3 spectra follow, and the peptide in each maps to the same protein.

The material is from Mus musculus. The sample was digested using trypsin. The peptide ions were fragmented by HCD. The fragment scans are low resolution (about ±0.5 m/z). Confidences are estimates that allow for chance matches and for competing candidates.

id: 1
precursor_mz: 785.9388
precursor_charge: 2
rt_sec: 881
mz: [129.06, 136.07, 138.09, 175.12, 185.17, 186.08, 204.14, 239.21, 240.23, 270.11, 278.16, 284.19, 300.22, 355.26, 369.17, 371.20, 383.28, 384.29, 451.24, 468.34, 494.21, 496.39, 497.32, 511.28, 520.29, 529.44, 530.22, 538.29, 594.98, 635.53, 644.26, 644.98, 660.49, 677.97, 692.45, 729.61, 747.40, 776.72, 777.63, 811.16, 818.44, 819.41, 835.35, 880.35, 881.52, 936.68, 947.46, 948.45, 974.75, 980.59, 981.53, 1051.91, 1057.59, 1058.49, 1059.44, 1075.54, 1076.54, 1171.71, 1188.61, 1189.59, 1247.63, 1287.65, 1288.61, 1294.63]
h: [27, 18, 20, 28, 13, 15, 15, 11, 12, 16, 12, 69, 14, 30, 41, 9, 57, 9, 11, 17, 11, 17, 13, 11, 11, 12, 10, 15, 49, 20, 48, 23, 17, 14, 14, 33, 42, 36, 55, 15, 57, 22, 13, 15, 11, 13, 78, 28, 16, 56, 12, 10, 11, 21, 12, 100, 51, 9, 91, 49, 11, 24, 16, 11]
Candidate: LGIVLQEASYKGHR
Estimated probability: 99%
Matched peaks:
mz,ion
1075.54,y9
1188.61,y10
947.46,y8
284.19,b3
383.28,b4
818.44,y7
1076.54,y9 13C
1189.59,y10 13C
594.98,y10(2+)
644.26,y11(2+)
747.40,y6
369.17,y3
776.72,parent-18(2+)
729.61,y13(2+)
355.26,a4
175.12,y1
948.45,y8 13C
1287.65,y11
819.41,y7 13C
1058.49,y9-17
136.07,Imm-Y
496.39,b5
660.49,y5
468.34,a5
1288.61,y11 13C
538.29,y9(2+)
497.32,y4
1059.44,y9-17 13C
1057.59,b10-17
384.29,b4 13C

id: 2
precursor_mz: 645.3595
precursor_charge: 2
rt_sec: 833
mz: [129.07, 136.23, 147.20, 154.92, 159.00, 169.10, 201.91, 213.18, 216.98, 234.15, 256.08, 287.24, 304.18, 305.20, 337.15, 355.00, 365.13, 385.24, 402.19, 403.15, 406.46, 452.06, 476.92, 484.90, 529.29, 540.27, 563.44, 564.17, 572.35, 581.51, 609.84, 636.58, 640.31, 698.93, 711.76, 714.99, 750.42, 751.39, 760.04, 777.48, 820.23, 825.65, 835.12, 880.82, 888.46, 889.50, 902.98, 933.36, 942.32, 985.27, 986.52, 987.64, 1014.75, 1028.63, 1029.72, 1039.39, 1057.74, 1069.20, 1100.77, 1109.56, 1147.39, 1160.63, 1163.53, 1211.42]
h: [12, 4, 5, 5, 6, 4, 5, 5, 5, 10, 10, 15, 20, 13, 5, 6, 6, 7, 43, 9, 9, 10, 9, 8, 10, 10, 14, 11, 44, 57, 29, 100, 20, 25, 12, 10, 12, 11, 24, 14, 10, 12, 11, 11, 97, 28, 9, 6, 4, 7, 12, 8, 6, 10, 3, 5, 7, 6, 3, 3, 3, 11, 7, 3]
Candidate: FRHVYGKPASK
Estimated probability: 98%
Matched peaks:
mz,ion
636.58,parent-18(2+)
888.46,b7
402.19,y4
889.50,b7 13C
304.18,b2
287.24,y3-18 or b2-17
305.20,y3
129.07,y1-18
750.42,y7
986.52,y9
540.27,b4
234.15,y2
403.15,y4 13C
987.64,y9 13C
385.24,y4-17
147.20,y1

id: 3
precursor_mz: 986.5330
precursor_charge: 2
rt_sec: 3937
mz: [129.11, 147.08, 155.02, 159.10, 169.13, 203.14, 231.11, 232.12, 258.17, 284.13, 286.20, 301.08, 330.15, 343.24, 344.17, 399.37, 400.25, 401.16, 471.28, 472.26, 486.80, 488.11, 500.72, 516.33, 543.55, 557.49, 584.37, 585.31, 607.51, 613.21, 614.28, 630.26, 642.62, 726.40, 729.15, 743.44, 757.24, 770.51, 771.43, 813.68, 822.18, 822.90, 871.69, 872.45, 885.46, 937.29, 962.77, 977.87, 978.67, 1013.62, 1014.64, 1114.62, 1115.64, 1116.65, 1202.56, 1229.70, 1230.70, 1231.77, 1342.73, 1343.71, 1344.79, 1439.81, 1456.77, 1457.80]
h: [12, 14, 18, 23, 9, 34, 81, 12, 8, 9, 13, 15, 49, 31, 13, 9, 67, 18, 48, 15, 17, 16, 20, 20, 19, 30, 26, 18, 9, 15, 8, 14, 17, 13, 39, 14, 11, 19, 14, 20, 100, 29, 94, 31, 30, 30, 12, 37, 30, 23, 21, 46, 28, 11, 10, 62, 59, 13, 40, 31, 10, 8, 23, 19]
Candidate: VMVWNLDTKDSVIAGPVK
Estimated probability: 99%
Matched peaks:
mz,ion
822.18,y15(2+)
871.69,y16(2+)
231.11,b2
400.25,y4
1229.70,y12
1230.70,y12 13C
330.15,b3
471.28,y5
1114.62,y11
1342.73,y13
729.15,y14(2+)
977.87,parent-18(2+)
203.14,a2
343.24,y3
1343.71,y13 13C
885.46,y9
937.29,y17(2+)
1115.64,y11 13C
584.37,y6
159.10,Imm-W
1013.62,y10
1456.77,y14
516.33,b4
770.51,y8
1457.80,y14 13C
401.16,y4 13C
613.21,b5-17
472.26,y5 13C
630.26,b5
743.44,b6
147.08,y1
726.40,b6-17
129.11,y1-18
1202.56,b10
1439.81,y14-17

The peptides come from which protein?
Coronin-2A (Coro2a, Q8C0P5).

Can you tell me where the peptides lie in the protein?
FRHVYGKPASK (12-22), VMVWNLDTKDSVIAGPVK (157-174), LGIVLQEASYKGHR (211-224).

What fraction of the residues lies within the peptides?
The coverage comes to 43 of 524 residues, or 8%.